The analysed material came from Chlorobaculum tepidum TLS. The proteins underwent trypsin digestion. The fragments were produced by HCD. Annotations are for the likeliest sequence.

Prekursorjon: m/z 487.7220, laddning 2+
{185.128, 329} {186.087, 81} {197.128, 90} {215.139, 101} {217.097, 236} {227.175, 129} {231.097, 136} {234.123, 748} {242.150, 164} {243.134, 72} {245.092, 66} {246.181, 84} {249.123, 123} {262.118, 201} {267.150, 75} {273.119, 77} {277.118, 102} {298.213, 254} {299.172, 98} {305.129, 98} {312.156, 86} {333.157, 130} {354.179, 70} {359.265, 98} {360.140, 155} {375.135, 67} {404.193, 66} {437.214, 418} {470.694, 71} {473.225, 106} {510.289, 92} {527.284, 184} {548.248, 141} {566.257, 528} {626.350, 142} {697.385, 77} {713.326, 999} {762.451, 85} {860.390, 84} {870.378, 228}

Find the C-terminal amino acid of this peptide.
R (arginine).

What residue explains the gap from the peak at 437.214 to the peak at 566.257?
The gap comes to 129.043. The residue that fits is glutamate (E), residue mass 129.043.

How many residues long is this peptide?
Peptide length = 7 residues.

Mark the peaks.
437.21	y3 +FDR
566.26	y4 +E
713.33	y5 +F
860.39	y6 +F
262.12	b2 +NF
273.12	y2-NH3
548.25	y4-H2O
245.09	b2-NH3
234.12	a2
249.12	int FE-CO
277.12	int FE

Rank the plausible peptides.
NFFEFDR, 99%
Likely interfering peptide: KPVDSVAAFNAIVK, charge 3, m/z 486.95; its peaks: y2 246.18, y3 359.27, b5 527.28, b6 626.35, b7 697.39, y7 762.45